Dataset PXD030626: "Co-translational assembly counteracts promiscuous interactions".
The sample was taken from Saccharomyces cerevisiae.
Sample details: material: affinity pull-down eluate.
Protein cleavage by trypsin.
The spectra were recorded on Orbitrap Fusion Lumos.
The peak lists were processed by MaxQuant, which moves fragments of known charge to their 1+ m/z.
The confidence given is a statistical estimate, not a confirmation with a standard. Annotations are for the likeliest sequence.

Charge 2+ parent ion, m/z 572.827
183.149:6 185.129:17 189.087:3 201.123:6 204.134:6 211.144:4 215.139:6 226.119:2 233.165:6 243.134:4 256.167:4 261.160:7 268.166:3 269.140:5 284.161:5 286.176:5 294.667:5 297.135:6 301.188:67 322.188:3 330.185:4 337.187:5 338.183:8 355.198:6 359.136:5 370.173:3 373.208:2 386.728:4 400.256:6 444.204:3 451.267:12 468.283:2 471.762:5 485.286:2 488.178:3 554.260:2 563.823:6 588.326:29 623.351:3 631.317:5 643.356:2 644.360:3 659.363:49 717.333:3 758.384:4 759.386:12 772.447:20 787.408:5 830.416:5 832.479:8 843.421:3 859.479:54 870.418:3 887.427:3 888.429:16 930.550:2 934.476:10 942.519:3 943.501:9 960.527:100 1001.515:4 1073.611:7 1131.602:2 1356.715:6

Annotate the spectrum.
338.183 = y2 +YR | 451.267 = y3 +L | 588.326 = y4 +H | 659.363 = y5 +A | 330.185 = y5^2 | 772.447 = y6 +L | 386.728 = y6^2 | 859.479 = y7 +S | 960.527 = y8 +T | 1073.611 = y9 +L | 185.129 = b2 +AL | 286.176 = b3 +T | 373.208 = b4 +S | 942.519 = y8-18 | 943.501 = y8-17 | 471.762 = y8-18^2 | 268.166 = b3-18 | 355.198 = b4-18 | 468.283 = b5-18 | 563.823 = precursor-18^2 | 189.087 = int TS | 201.123 = int SL | 215.139 = int LT | 322.188 = int LAH

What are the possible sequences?
ALTSLAHLYR [almost certain, 99%]

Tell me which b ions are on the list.
b2, b3 and b4.